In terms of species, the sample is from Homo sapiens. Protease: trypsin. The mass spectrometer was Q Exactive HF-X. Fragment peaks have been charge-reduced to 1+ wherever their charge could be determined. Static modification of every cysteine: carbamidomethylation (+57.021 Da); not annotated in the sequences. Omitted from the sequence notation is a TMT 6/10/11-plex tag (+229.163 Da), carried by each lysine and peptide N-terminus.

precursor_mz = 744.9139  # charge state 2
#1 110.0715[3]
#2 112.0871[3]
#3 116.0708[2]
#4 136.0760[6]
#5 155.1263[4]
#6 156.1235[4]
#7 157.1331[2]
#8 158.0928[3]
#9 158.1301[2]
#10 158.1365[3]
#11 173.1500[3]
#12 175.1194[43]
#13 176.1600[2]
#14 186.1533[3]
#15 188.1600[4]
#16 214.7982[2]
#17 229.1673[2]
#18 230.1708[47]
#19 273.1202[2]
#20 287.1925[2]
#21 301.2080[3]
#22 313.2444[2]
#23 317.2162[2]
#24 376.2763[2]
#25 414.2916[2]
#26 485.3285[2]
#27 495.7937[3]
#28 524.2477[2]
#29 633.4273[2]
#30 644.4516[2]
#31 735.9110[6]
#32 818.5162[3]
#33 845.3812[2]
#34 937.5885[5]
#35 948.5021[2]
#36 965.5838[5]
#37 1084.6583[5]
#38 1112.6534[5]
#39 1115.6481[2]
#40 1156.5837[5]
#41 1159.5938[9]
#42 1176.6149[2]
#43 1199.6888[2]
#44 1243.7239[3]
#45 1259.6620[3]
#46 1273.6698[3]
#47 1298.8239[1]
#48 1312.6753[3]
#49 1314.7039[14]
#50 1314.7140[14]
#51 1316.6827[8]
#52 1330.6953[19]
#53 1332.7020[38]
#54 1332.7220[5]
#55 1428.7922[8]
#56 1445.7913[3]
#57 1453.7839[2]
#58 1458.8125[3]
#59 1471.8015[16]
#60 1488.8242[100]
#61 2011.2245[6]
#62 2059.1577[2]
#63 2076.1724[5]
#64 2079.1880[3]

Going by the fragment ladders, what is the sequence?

Charge 2+ and m/z 744.9139 put the neutral mass of the precursor at 1487.813 Da.

Beginning at water plus a proton (19.018), read the y ions from the C-terminus:
y1 175.1194: +156.1016 = R
y? 524.2477: +349.1283 = a gap that fits W + Y (order open)
y? 845.3812: +321.1335 = a gap, not read here
Final y -> MH+: 643.44 = a gap that fits G + K(+229.16), after taking off the terminal +229.16 (order open)

Reading the b ions from the N-terminus, with a proton (1.007) as the start:
b1 287.1925: +286.1852 = G with the terminal +229.16
b2 644.4516: +357.2591 = K(+229.16)
b4 818.5162: +174.0646 = tentatively S + S
b5 965.5838: +147.0676 = F
b6 1112.6534: +147.0696 = F
b7 1199.6888: +87.0354 = S
b8 1314.7140: +115.0252 = D
MH+ - H2O - last b ion: 156.10 = R

Reading, N- to C-terminus: GK(174.0646 Da)FFSDR (unresolved stretches are given as masses).

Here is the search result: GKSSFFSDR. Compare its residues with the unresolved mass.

174.0646: SS, 174.064 by calculation
Peptide mass: 1487.814 Da (calculated).

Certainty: 99%
Identified fragments:
175.1194 y1+
524.2477 y4+
845.3812 y7+
287.1925 b1+
644.4516 b2+
818.5162 b4+
965.5838 b5+
1112.6534 b6+
1199.6888 b7+
1314.7140 b8+
158.0928 y1-NH3+
273.1202 y2-NH3+
937.5885 a5+
1084.6583 a6+
735.9110 prec-H2O++
1488.8242 prec+
112.0871 R-NH3 immonium
230.1708 tag ion